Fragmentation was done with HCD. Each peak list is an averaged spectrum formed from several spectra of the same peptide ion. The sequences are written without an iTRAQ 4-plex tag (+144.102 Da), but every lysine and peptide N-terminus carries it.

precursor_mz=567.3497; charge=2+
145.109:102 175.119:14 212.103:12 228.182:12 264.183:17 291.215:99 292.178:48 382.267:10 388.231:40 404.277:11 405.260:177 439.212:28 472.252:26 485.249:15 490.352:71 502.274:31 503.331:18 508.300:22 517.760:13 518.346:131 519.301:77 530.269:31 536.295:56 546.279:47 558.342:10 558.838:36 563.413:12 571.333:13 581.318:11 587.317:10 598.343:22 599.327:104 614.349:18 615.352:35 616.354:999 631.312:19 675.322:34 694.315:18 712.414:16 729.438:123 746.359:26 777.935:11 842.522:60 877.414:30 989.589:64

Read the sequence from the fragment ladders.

The precursor at m/z 567.3497 with charge 2+ has a neutral mass of 1132.685 Da.

y ions read from the C-terminal end; the starting point is water plus a proton (19.018):
y1 291.215: +272.197 = K(+144.10)
y3 519.301: +228.086 = a gap consistent with M + P, or N + N
y4 616.354: +97.053 = P
y6 842.522: +226.168 = possibly L/I + L/I
Intact peptide (MH+) less the final y ion: 291.17 = F with the terminal +144.10

Stepping through the b ions from the N-terminus, beginning from a proton (1.007):
b1 292.178: +291.171 = F with the terminal +144.10
b2 405.260: +113.082 = L/I
b3 518.346: +113.086 = L/I
b5 729.438: +211.092 = a gap consistent with N + P
Last b -> MH+ - H2O (whole peptide): 386.24 = a gap consistent with K(+144.10) + N

Between the cleavages of b 729.438 and y 519.301, by the precursor mass: 114.04 = N
Between the cleavages of b 729.438 and y 291.215, by the precursor mass: 114.05 = N

It matches FLLPNNK, which is 1132.685 Da by calculation. Caveat: nothing in these steps tells L from I.

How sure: confident, 99%
Interpreted peaks:
145.109,tag ion
212.103,internal PN
264.183,a1
291.215,y1
292.178,b1
388.231,y2-NH3
405.260,b2
490.352,a3
502.274,y3-NH3
518.346,b3
519.301,y3
558.342,parent-H2O^2
558.838,parent-NH3^2
598.343,y4-H2O
599.327,y4-NH3
616.354,y4
712.414,b5-NH3
729.438,b5
842.522,y6